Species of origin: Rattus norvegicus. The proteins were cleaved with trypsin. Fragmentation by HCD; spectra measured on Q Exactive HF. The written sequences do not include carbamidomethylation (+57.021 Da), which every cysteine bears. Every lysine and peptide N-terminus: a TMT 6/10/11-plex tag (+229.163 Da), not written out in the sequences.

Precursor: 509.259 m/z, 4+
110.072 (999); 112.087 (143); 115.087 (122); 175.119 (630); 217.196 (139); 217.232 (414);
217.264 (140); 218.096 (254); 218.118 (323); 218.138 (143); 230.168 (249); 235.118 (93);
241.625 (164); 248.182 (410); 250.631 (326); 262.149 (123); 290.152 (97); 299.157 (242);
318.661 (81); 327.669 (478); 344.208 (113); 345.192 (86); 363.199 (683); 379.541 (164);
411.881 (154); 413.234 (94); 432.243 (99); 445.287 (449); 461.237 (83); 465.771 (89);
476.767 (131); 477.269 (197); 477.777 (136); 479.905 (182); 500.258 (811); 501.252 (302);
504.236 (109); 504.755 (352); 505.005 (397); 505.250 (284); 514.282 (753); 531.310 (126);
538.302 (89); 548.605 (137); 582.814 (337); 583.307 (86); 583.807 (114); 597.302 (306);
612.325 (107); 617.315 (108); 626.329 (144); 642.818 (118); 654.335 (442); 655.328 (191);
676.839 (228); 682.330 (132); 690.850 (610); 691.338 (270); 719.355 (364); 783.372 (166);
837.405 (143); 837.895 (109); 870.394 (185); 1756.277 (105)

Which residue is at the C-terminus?
Arginine, written R.

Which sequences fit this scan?
1) MAVRPQDHSEGPHTSR (near certain)

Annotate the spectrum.
imm(H) at 110.072 | imm(R-NH3) at 112.087 | y1 at 175.119 | tag ion at 230.168 | PH internal at 235.118 | y4-H2O^2+ at 241.625 | y4^2+ at 250.631 | y2 at 262.149 | y5-H2O^2+ at 290.152 | y5^2+ at 299.157 | y6-H2O^2+ at 318.661 | y6^2+ at 327.669 | b4^2+ at 344.208 | y3-H2O at 345.192 | y3 at 363.199 | b2 at 432.243 | b11^3+ at 479.905 | y4 at 500.258 | y9^2+ at 504.236 | p-H2O^4+ at 504.755 | p-NH3^4+ at 505.005 | b7^2+ at 514.282 | b3 at 531.310 | b8^2+ at 582.814 | y5 at 597.302 | b9-H2O^2+ at 617.315 | b9^2+ at 626.329 | y6 at 654.335 | b10-NH3^2+ at 682.330 | b10^2+ at 690.850 | b11^2+ at 719.355 | y7 at 783.372 | y15^2+ at 837.405 | y8 at 870.394